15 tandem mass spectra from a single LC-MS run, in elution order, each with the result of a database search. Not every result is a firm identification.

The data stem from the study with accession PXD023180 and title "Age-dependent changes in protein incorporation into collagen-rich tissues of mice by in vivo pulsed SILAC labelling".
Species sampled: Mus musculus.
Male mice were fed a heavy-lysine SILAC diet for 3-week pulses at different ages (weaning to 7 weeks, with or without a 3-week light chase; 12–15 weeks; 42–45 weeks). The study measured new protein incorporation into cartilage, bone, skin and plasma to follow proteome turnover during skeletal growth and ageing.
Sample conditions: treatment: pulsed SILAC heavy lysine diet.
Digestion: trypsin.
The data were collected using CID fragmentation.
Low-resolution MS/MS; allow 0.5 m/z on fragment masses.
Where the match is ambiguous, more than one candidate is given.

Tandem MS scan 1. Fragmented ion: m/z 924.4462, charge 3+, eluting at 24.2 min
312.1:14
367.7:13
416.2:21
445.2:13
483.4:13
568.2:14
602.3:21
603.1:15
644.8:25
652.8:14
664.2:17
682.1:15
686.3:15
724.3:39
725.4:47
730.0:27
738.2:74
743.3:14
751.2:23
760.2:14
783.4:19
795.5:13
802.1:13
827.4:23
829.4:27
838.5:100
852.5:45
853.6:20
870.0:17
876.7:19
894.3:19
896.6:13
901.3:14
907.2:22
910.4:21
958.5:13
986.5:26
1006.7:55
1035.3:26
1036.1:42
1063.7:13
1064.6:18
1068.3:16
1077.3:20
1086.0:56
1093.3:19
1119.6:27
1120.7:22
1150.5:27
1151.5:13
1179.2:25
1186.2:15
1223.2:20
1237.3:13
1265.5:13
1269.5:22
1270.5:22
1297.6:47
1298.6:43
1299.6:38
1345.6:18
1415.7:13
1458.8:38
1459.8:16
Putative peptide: SGDRGETGPAGPSGAP[+15.9949]GPAGARGAP[+15.9949]GPQGPR [35%]; something unlisted [65%]
Peak assignments:
  724.3 y7+
  795.5 y8+
  852.5 y9+
  652.8 y14++
  738.2 y16++
  802.1 y18++
  894.3 y20++
  958.5 y22++
  1006.7 y23++
  1035.3 y24++
  1086.0 y25++
  1150.5 y26++
  876.7 y29+++
  416.2 b4+
  602.3 b6+
  760.2 b8+
  1297.6 b15+
  312.1 y3-NH3+
  1119.6 y12-NH3+
  686.3 b7-NH3+
  743.3 b8-NH3+
  910.4 b10-H2O+
  725.4 b17-H2O++
  445.2 a5+
  829.4 a9+
  853.6 y9+ 13C
  1120.7 y12-NH3+ 13C
  1298.6 b15+ 13C

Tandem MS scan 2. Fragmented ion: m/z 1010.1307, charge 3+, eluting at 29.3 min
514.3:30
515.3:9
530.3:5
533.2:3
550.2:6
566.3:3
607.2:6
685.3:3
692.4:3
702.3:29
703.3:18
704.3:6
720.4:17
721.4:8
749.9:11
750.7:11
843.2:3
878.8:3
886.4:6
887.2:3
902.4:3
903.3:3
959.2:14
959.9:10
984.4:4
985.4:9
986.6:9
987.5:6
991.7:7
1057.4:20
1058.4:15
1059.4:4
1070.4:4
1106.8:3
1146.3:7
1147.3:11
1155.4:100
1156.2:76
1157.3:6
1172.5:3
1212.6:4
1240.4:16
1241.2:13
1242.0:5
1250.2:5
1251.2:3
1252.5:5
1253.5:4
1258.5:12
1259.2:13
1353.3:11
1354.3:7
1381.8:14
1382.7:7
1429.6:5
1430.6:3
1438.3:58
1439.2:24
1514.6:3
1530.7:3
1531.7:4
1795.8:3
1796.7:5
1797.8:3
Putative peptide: GPP[+15.9949]GPQGLPGQP[+15.9949]GTAGEP[+15.9949]GRDGNPGSDGQP[+15.9949]GR [15%]; GPP[+15.9949]GPQGLPGQP[+15.9949]GTAGEP[+15.9949]GRDGNP[+15.9949]GSDGQPGR [10%]; GP[+15.9949]PGPQGLPGQP[+15.9949]GTAGEP[+15.9949]GRDGNPGSDGQP[+15.9949]GR [10%]; GP[+15.9949]PGPQGLPGQP[+15.9949]GTAGEP[+15.9949]GRDGNP[+15.9949]GSDGQPGR [5%]; something unlisted [60%]
Peak assignments for the first candidate:
  530.3 y5+
  886.4 y9+
  1057.4 y11+
  749.9 y15++
  843.2 y17++
  1106.8 y23++
  1155.4 y24++
  1240.4 y26++
  959.2 y30+++
  550.2 b6+
  607.2 b7+
  720.4 b8+
  1530.7 b17+
  1250.2 b27++
  533.2 b6-NH3+
  702.3 b8-H2O+
  984.4 b11-H2O+
  985.4 b11-NH3+ or y31-H2O+++
  721.4 b8+ 13C
  887.2 y9+ 13C
  1058.4 y11+ 13C

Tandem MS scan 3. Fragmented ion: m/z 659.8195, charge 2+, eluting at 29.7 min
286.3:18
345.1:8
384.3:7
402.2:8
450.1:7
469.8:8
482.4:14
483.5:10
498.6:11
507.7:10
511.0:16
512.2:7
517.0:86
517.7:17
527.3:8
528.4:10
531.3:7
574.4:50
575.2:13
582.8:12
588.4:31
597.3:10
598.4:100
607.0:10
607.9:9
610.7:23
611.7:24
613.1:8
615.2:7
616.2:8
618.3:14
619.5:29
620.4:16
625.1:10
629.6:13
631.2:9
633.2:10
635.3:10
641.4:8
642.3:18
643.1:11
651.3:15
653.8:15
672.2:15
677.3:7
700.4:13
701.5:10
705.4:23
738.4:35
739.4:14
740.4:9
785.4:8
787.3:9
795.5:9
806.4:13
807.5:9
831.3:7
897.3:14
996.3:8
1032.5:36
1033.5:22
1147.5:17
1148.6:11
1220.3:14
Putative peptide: AVDPETSSGEGLR isolated at M+1 [99%]
Peak assignments:
  345.1 y3+
  531.3 y5+
  618.3 y6+
  705.4 y7+
  806.4 y8+
  1032.5 y10+
  517.0 y10++
  1147.5 y11+
  574.4 y11++
  286.3 b3+
  512.2 b5+
  613.1 b6+
  700.4 b7+
  787.3 b8+
  1033.5 y10+ 13C
  1148.6 y11+ 13C

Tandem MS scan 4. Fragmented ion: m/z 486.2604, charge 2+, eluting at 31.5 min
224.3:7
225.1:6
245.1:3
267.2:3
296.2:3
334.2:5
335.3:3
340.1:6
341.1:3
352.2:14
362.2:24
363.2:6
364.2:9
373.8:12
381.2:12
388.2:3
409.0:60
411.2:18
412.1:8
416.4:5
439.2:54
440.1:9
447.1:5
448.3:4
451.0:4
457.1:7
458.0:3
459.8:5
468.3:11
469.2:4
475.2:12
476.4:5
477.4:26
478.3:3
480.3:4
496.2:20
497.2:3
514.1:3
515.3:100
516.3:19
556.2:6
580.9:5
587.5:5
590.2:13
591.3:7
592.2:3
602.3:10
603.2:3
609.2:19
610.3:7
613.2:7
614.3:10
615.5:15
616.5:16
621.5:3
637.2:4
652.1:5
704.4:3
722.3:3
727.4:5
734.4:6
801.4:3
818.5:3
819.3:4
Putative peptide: EDLVYQAK[+6.0201] [99%]
Peak assignments:
  224.3 y2+
  352.2 y3+
  515.3 y4+
  614.3 y5+
  727.4 y6+
  364.2 y6++
  245.1 b2+
  334.2 y3-H2O+
  340.1 b3-H2O+
  439.2 b4-H2O+
  602.3 b5-H2O+
  801.4 b7-H2O+
  477.4 precursor-H2O++
  440.1 b4-H2O+ 13C
  516.3 y4+ 13C
  603.2 b5-H2O+ 13C

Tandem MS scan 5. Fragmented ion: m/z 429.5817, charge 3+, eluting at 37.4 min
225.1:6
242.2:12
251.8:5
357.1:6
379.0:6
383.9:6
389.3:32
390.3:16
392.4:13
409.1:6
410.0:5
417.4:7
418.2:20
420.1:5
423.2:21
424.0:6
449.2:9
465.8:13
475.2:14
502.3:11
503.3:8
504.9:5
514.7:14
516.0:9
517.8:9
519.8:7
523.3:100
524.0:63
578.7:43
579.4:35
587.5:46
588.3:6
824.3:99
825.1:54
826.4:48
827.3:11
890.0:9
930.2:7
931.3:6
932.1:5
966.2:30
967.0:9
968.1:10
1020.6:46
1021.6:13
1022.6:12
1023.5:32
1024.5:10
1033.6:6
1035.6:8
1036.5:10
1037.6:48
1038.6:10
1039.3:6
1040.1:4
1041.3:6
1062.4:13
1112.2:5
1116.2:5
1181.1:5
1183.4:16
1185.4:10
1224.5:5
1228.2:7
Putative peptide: LQDLVDKLQSK [25%]; something unlisted [75%]
Peak assignments:
  475.2 y4+
  409.1 y7++
  465.8 y8++
  523.3 y9++
  587.5 y10++
  242.2 b2+
  357.1 b3+
  225.1 b2-NH3+
  1035.6 b9-H2O+

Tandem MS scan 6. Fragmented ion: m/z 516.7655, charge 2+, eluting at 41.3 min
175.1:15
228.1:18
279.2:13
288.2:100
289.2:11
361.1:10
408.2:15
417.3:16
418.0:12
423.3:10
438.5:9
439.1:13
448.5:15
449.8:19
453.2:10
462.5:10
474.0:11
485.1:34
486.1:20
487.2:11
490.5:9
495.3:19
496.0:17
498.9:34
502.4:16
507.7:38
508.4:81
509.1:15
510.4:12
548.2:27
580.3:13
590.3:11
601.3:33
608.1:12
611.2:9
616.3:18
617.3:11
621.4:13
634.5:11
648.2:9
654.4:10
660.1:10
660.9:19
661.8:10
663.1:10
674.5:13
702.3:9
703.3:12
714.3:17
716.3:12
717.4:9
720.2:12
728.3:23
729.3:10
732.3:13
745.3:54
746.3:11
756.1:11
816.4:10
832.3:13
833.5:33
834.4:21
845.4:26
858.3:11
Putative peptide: [+43.0058]-GRLDMELR [70%]; something unlisted [30%]
Peak assignments:
  175.1 y1+
  288.2 y2+
  417.3 y3+
  548.2 y4+
  485.1 b4+
  616.3 b5+
  745.3 b6+
  858.3 b7+
  728.3 b6-NH3+
  507.7 precursor-H2O++
  729.3 b6-NH3+ 13C
  746.3 b6+ 13C

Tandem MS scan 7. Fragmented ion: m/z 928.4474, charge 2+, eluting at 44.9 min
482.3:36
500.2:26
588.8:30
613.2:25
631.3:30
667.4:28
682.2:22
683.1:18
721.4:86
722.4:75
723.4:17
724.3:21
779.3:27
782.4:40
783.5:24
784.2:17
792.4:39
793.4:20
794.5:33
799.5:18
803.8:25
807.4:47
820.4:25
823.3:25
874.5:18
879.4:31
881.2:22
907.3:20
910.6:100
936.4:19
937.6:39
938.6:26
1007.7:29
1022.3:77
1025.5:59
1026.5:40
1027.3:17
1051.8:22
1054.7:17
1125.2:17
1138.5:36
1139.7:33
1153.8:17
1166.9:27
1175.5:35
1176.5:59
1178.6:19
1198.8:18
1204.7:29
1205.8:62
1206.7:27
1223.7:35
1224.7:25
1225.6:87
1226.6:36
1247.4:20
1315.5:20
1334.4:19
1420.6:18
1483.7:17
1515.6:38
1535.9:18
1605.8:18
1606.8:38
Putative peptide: EEDGSLSLDGADSTGVVAK[+6.0201] [90%]
Peak assignments:
  667.4 y7+
  782.4 y8+
  910.6 y10+
  1025.5 y11+
  1138.5 y12+
  1225.6 y13+
  799.5 y17++
  631.3 b6+
  500.2 b5-H2O+
  613.2 b6-H2O+
  1515.6 b16-H2O+
  783.5 y8+ 13C
  1026.5 y11+ 13C
  1226.6 y13+ 13C

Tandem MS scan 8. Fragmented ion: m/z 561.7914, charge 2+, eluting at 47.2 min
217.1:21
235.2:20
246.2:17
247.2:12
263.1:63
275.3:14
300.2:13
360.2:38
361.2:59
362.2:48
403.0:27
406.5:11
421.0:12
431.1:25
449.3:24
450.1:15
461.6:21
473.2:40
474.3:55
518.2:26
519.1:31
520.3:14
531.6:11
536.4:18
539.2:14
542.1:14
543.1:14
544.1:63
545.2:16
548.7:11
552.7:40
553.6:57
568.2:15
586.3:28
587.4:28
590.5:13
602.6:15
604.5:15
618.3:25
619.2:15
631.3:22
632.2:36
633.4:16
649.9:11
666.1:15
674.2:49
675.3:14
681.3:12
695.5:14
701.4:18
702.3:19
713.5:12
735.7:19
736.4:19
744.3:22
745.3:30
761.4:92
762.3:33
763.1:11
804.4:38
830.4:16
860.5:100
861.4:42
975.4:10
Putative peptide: FDVSSTSVFK[+6.0201] [99%]
Peak assignments:
  300.2 y2+
  587.4 y5+
  674.2 y6+
  761.4 y7+
  860.5 y8+
  975.4 y9+
  263.1 b2+
  449.3 b4+
  536.4 b5+
  744.3 y7-NH3+
  518.2 b5-H2O+
  235.2 a2+
  552.7 precursor-H2O++
  675.3 y6+ 13C
  762.3 y7+ 13C
  861.4 y8+ 13C

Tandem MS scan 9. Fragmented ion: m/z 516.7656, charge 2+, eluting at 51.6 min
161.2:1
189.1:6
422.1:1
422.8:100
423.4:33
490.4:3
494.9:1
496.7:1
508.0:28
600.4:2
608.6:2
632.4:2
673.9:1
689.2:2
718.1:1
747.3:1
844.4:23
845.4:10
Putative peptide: STPFFNWK[+6.0201] [75%]; something unlisted [25%]
Peak assignments:
  844.4 y6+
  422.8 y6++
  189.1 b2+
  508.0 precursor-H2O++
  845.4 y6+ 13C

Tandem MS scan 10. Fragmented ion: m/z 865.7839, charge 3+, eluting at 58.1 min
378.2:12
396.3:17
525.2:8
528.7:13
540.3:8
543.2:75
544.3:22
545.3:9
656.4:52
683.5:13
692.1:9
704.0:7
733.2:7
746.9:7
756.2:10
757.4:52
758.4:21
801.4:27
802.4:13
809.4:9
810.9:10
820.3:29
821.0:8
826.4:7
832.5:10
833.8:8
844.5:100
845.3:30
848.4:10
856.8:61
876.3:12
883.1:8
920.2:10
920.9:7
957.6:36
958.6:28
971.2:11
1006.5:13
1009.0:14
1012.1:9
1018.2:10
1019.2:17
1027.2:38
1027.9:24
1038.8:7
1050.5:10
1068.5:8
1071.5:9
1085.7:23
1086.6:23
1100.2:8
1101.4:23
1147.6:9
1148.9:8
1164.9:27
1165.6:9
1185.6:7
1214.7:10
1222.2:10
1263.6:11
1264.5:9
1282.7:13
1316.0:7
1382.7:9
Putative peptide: EAVEQFQK[+6.0201]TDVTQQLSTLFQDK[+6.0201] [99%]
Peak assignments:
  396.3 y3+
  543.2 y4+
  656.4 y5+
  757.4 y6+
  844.5 y7+
  957.6 y8+
  1085.7 y9+
  1148.9 y19++
  832.5 b7+
  1382.7 b12+
  692.1 b12++
  920.2 b16++
  1027.2 b18++
  1164.9 b20++
  1222.2 b21++
  826.4 y7-H2O+
  540.3 b5-NH3+
  1165.6 b10-NH3+
  746.9 b13-H2O++
  810.9 b14-H2O++
  1018.2 b18-H2O++
  756.2 b13++ or y13-H2O++
  544.3 y4+ 13C
  758.4 y6+ 13C
  845.3 y7+ 13C
  958.6 y8+ 13C

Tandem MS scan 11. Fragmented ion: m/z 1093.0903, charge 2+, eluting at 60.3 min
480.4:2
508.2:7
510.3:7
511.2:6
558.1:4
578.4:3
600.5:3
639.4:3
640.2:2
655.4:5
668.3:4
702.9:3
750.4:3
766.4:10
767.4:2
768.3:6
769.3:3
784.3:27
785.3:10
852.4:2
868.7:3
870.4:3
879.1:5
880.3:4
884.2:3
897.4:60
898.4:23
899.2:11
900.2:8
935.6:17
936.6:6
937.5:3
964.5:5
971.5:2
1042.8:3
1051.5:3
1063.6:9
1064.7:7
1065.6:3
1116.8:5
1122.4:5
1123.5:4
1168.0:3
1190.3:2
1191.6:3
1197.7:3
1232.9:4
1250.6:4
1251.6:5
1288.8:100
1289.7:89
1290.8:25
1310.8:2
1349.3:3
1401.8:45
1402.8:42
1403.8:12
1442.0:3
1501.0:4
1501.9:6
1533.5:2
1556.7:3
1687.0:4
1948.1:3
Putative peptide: EEEPEAVLPGAQPTLISAISK[+6.0201] [99%]
Peak assignments:
  935.6 y9+
  1063.6 y10+
  1191.6 y12+
  1288.8 y13+
  1401.8 y14+
  1501.0 y15+
  784.3 b7+
  897.4 b8+
  1051.5 b10+
  1122.4 b11+
  1250.6 b12+
  1116.8 y11-H2O+
  668.3 b6-NH3+
  766.4 b7-H2O+
  767.4 b7-H2O+ 13C
  785.3 b7+ 13C
  898.4 b8+ 13C
  936.6 y9+ 13C
  1064.7 y10+ 13C
  1123.5 b11+ 13C
  1289.7 y13+ 13C
  1402.8 y14+ 13C

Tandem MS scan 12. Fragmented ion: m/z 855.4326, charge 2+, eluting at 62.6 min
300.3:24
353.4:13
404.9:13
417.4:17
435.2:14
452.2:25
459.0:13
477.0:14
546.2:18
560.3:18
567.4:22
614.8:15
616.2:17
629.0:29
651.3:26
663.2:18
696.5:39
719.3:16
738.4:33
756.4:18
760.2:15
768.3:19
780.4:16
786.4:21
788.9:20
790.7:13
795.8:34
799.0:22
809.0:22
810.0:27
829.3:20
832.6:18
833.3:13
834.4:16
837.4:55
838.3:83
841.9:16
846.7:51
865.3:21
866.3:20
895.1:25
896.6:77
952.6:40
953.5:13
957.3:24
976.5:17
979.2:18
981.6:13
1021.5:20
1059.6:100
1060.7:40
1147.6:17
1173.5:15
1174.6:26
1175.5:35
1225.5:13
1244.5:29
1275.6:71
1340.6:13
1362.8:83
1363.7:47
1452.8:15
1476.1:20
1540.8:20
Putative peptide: FSISTDYSLEDVLSK[+6.0201] [99%]
Peak assignments:
  353.4 y3+
  452.2 y4+
  567.4 y5+
  696.5 y6+
  896.6 y8+
  1059.6 y9+
  1174.6 y10+
  1275.6 y11+
  1362.8 y12+
  738.4 y13++
  435.2 b4+
  651.3 b6+
  1452.8 b13-H2O+
  786.4 a7+
  846.7 precursor-H2O++
  1060.7 y9+ 13C
  1363.7 y12+ 13C

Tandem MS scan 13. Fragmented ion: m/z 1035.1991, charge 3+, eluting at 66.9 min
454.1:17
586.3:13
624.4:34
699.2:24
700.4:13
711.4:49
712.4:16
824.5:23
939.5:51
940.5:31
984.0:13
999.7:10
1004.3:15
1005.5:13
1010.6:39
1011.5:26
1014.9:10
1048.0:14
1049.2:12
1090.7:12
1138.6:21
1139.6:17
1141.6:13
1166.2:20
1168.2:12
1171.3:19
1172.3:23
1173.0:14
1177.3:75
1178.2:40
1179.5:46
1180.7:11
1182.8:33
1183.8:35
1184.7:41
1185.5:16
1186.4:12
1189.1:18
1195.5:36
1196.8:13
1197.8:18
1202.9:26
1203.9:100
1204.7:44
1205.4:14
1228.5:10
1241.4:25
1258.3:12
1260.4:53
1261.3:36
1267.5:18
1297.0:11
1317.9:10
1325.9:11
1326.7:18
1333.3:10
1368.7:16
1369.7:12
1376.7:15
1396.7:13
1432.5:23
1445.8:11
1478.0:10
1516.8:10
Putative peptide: LEEDVLPEMGIK[+6.0201]EVFTEQADLSGITEAK[+6.0201] [90%]
Peak assignments:
  454.1 y4+
  624.4 y6+
  711.4 y7+
  824.5 y8+
  939.5 y9+
  1010.6 y10+
  1138.6 y11+
  1267.5 y12+
  1368.7 y13+
  586.3 b5+
  699.2 b6+
  1325.9 b24++
  700.4 b6+ 13C
  712.4 y7+ 13C
  940.5 y9+ 13C
  1011.5 y10+ 13C
  1139.6 y11+ 13C
  1369.7 y13+ 13C

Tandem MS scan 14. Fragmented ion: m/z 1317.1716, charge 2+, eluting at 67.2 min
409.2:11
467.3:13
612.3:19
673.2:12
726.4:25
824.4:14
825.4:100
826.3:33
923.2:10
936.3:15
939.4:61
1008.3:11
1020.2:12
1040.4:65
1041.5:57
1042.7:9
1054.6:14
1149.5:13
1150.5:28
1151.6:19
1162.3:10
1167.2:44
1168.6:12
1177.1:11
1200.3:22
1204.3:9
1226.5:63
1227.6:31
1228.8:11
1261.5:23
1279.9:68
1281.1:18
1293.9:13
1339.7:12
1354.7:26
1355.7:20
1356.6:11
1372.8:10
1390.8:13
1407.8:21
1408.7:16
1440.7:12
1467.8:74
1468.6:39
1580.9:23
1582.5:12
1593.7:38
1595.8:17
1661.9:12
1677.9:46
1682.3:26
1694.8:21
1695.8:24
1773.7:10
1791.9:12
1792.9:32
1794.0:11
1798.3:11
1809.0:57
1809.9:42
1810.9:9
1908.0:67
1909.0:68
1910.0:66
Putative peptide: IEQQLNPETLLQWTNPSTMANAK[+6.0201] [99%]
Peak assignments:
  409.2 y4+
  825.4 y8+
  939.4 y9+
  1040.4 y10+
  1226.5 y11+
  1354.7 y12+
  1467.8 y13+
  1580.9 y14+
  1810.9 y16+
  1908.0 y17+
  612.3 b5+
  726.4 b6+
  1407.8 b12+
  1593.7 b13+
  1694.8 b14+
  1809.0 b15+
  1149.5 b10-NH3+
  1390.8 b12-NH3+
  1677.9 b14-NH3+
  1791.9 b15-NH3+
  826.3 y8+ 13C
  1227.6 y11+ 13C
  1355.7 y12+ 13C
  1408.7 b12+ 13C
  1468.6 y13+ 13C
  1695.8 b14+ 13C
  1809.9 b15+ 13C
  1909.0 y17+ 13C

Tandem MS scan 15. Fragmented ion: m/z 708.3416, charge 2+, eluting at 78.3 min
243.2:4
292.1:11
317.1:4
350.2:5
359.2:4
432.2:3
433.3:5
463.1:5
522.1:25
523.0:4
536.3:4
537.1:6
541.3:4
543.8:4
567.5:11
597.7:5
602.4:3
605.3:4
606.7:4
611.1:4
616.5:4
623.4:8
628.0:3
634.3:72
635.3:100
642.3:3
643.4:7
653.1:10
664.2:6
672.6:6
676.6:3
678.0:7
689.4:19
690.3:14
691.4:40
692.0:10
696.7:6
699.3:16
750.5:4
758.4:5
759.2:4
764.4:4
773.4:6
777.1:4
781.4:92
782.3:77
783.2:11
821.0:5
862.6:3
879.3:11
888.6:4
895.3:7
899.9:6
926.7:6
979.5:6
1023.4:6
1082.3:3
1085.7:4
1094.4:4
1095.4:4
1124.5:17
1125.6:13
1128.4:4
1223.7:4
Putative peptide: [+43.0058]-YWEIFPNTFR [90%]
Peak assignments:
  537.1 y4+
  634.3 y5+
  781.4 y6+
  1023.4 y8+
  605.3 y9++
  522.1 b3+
  635.3 b4+
  879.3 b6+
  1094.4 b8+
  699.3 precursor-H2O++
  523.0 b3+ 13C